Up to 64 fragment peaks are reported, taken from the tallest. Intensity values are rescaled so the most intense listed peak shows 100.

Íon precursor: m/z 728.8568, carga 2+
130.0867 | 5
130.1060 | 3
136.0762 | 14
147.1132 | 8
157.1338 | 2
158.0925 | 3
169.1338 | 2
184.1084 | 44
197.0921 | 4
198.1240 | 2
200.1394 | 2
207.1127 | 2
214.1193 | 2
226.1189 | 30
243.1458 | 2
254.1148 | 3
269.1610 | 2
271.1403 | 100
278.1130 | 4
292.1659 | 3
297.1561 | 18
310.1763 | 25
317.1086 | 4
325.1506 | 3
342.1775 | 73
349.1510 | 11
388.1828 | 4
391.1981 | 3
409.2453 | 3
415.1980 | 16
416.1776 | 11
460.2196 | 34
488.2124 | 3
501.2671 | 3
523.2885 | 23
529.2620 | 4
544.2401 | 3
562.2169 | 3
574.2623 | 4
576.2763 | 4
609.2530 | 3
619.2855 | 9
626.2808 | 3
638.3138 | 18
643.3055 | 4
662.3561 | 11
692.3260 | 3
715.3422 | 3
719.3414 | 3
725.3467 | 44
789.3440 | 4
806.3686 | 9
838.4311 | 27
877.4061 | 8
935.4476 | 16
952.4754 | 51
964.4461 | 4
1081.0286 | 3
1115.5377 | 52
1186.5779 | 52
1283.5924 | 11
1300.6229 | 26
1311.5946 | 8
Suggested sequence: (+57.02)-VNAYNLSDNVYK, probability 60%; or anything else, probability 40%
Observed mass: 1455.699 Da
Interpreted peaks: 271.1403 (b2) | 342.1775 (b3) | 1186.5779 (y10) | 1115.5377 (y9) | 952.4754 (y8) | 725.3467 (y6) | 838.4311 (y7) | 1300.6229 (y11) | 310.1763 (y2) | 523.2885 (y4) | 638.3138 (y5) | 935.4476 (y8-17) | 136.0762 (Y immonium) | 349.1510 (int. NAY) | 416.1776 (int. SDNV) | 1283.5924 (y11-17) | 619.2855 (b5) | 147.1132 (y1) | 130.0867 (y1-17) | 278.1130 (int. YN) | 317.1086 (int. SDN) | 325.1506 (b3-17) | 488.2124 (b4-17) | 715.3422 (b6-17) | 292.1659 (y2-18) | 409.2453 (y3) | 254.1148 (b2-17) | 391.1981 (int. YNL) | 214.1193 (int. NV) | 243.1458 (a2)

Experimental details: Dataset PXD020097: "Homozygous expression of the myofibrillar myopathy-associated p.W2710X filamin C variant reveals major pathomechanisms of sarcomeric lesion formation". Source species: Mus musculus. Recorded for this sample: material: soleus muscle fiber sarcoplasm, laser-microdissected; extract: tryptic digest. The peptides result from digestion with trypsin. Mass spectrometer used: Q Exactive.